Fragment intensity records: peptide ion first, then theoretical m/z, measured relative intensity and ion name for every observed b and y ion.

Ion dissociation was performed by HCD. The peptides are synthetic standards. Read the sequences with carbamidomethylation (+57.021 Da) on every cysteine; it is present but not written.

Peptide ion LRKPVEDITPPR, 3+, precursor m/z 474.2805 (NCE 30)
175.119 11 y1
185.116 11 y3^2
235.640 9 y4^2
248.174 2 b4^2
270.192 7 b2
272.172 9 y2
297.708 8 b5^2
362.229 13 b6^2
369.224 92 y3
398.287 8 b3
419.743 70 b7^2
470.272 100 y4
476.285 19 b8^2
526.809 8 b9^2
583.356 24 y5
594.409 10 b5
698.383 31 y6
723.451 12 b6
827.426 13 y7
838.478 22 b7
951.562 2 b8

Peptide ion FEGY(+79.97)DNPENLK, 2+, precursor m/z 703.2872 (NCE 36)
147.113 28 y1
260.197 13 y2
277.118 34 b2
334.140 17 b3
374.240 35 y3
503.282 8 y4
577.169 7 b4
600.335 100 y5
692.196 2 b5
714.378 22 y6
806.239 3 b6
829.405 20 y7
1072.435 5 y8
1129.456 47 y9

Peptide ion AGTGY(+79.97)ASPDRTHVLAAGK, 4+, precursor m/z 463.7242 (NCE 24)
129.066 14 b2
147.113 7 y1
204.134 2 y2
230.114 5 b3
230.150 2 y5^2
275.171 6 y3
279.684 3 y6^2
346.208 22 y4
348.214 2 y7^2
388.888 11 y11^3
417.898 2 y12^3
441.577 2 y13^3
459.293 23 y5
476.788 3 y9^2
502.896 2 b14^3
522.587 15 y14^3
541.594 100 y15^3
558.361 5 y6
569.261 14 b17^3
575.277 77 y16^3
582.828 32 y11^2
594.284 51 y17^3
626.344 14 y12^2
647.764 7 b12^2
661.862 14 y13^2
783.377 6 y14^2
811.888 18 y15^2

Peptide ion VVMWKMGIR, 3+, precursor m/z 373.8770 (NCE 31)
175.119 16 y1
199.144 13 b2
288.203 2 y2
302.684 6 y5^2
345.224 26 y3
395.723 14 y6^2
461.243 11 y7^2
476.265 81 y4
510.778 4 y8^2
604.360 100 y5
775.399 1 b6
790.439 57 y6
921.480 6 y7

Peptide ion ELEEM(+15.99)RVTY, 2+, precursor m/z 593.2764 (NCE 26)
182.081 79 y1
243.134 37 b2
283.129 100 y2
372.177 9 b3
382.197 3 y3
402.681 1 b6^2
407.692 6 y6^2
452.216 6 b7^2
472.213 13 y7^2
501.219 3 b4
502.740 21 b8^2
528.755 10 y8^2
538.298 28 y4
685.334 43 y5
804.356 6 b6
814.376 63 y6
903.424 31 b7
943.419 91 y7
1004.472 13 b8
1056.503 3 y8

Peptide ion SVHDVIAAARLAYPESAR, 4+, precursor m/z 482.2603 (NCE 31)
175.119 19 y1
187.108 3 b2
246.156 5 y2
280.145 59 y5^2
324.167 18 b3
326.177 1 b6^2
333.188 61 y3
439.194 44 b4
462.231 51 y4
510.783 24 b10^2
538.262 56 b5
559.283 81 y5
567.325 43 b11^2
602.844 98 b12^2
638.344 100 y12^2
651.346 13 b6
684.375 17 b13^2
694.886 4 y13^2
722.383 9 b7
793.384 5 y7
906.468 4 y8
1204.680 5 b12

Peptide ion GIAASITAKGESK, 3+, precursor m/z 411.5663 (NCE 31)
147.113 37 y1
171.113 28 b2
234.145 31 y2
242.150 17 b3
310.174 2 y6^2
313.187 2 b4
360.698 19 y7^2
417.240 21 y8^2
420.209 20 y4
460.756 49 y9^2
496.275 100 y10^2
531.793 3 y11^2
548.304 19 y5
619.341 24 y6
720.389 70 y7
833.473 15 y8
920.505 20 y9
991.542 13 y10

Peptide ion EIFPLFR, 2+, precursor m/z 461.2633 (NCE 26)
175.119 3 y1
243.134 17 b2
266.666 55 y4^2
322.187 7 y2
340.200 25 y5^2
435.271 11 y3
532.324 100 y4
679.393 55 y5

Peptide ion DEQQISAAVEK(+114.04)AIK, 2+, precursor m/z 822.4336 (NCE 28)
147.113 7 y1
245.077 14 b2
260.197 4 y2
331.234 6 y3
373.135 23 b3
501.194 47 b4
573.372 8 y4
614.278 22 b5
657.320 1 b11^2
701.310 3 b6
702.414 14 y5
801.483 14 y6
843.384 4 b8
872.520 26 y7
942.453 2 b9
943.557 24 y8
1030.589 100 y9
1143.673 35 y10
1271.732 14 y11

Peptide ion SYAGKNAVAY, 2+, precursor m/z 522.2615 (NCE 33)
182.081 100 y1
251.103 38 b2
253.118 47 y2
322.140 7 b3
346.672 5 b7^2
379.161 2 b4
397.214 1 y8^2
507.256 5 b5
621.299 7 b6
665.362 3 y6
692.336 37 b7
722.383 10 y7
791.405 21 b8
793.420 31 y8
862.442 8 b9

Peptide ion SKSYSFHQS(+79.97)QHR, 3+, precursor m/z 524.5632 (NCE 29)
175.119 17 y1
216.134 33 b2
303.166 5 b3
312.178 5 y2
419.198 5 b7^2
436.680 8 y6^2
440.236 5 y3
510.214 6 y7^2
553.730 12 y8^2
607.235 6 y4
635.262 16 y9^2
678.778 100 y10^2
700.330 4 b6
735.293 3 y5
872.352 4 y6